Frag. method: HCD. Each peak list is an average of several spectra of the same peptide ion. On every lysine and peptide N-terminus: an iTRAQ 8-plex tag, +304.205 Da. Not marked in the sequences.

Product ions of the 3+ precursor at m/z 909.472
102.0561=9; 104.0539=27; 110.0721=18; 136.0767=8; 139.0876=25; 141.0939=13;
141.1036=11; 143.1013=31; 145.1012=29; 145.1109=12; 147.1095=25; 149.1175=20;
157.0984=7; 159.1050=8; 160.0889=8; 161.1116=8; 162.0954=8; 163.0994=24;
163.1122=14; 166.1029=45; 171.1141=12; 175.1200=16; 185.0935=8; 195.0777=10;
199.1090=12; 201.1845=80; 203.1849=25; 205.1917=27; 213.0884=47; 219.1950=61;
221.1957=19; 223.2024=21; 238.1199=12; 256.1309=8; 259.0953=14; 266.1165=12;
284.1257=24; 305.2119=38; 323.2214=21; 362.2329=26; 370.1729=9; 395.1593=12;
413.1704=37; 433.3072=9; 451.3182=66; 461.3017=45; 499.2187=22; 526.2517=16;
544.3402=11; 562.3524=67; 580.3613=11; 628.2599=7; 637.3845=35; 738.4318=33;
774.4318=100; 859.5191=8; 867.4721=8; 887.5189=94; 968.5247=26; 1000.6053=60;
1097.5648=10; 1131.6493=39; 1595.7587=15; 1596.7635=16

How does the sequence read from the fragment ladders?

Neutral precursor mass: 2725.394 Da, from m/z 909.472 at charge 3+.

Beginning at water plus a proton (19.018), read the y ions from the C-terminus:
y1 451.3182: +432.3004 = K(+304.21)
y2 580.3613: +129.0431 = E
y3 637.3845: +57.0232 = G
y4 738.4318: +101.0473 = T
y5 867.4721: +129.0403 = E
y6 968.5247: +101.0526 = T
y7 1097.5648: +129.0401 = E
y? 1595.7587: +498.1939 = a gap that this step does not resolve
Difference between MH+ and the last y ion: 1130.64 = a gap that this step does not resolve

b ladder, starting at 1.007 for a proton, read from the N-terminus:
b1 362.2329: +361.2256 = G with the terminal +304.21
b2 461.3017: +99.0688 = V
b3 562.3524: +101.0507 = T
b5 774.4318: +212.0794 = a mass that would fit D + P
b6 887.5189: +113.0871 = L/I
b7 1000.6053: +113.0864 = L/I
b8 1131.6493: +131.0440 = M

Result: GVT[212.0794]LLM[498.1939]ETETGEK, incomplete where a mass is shown. Any L could be I.

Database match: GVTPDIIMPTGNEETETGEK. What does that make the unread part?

PD accounts for the 212.0794 gap (calc. 212.080).
PTGNE accounts for the 498.1939 gap (calc. 498.207).
Peptide mass: 2725.394 Da (calculated).

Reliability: confident
Annotation: 774.4318 is b5, 887.5189 is b6, 562.3524 is b3, 451.3182 is y1, 1000.6053 is b7, 213.0884 is internal PD, 461.3017 is b2, 1131.6493 is b8, 305.2119 is tag ion, 637.3845 is y3, 738.4318 is y4, 104.0539 is Imm-M, 968.5247 is y6, 362.2329 is b1, 499.2187 is internal PTGNE, 1596.7635 is y12 isotope, 1595.7587 is y12, 259.0953 is internal EE, 199.1090 is internal TP, 238.1199 is internal PTG-H2O, 171.1141 is internal TP-CO, 580.3613 is y2, 544.3402 is b3-H2O, 1097.5648 is y7, 370.1729 is internal PTGN, 102.0561 is Imm-E, 433.3072 is a2, 256.1309 is internal PTG, 867.4721 is y5, 185.0935 is internal PD-CO, 859.5191 is a6, 628.2599 is internal PTGNEE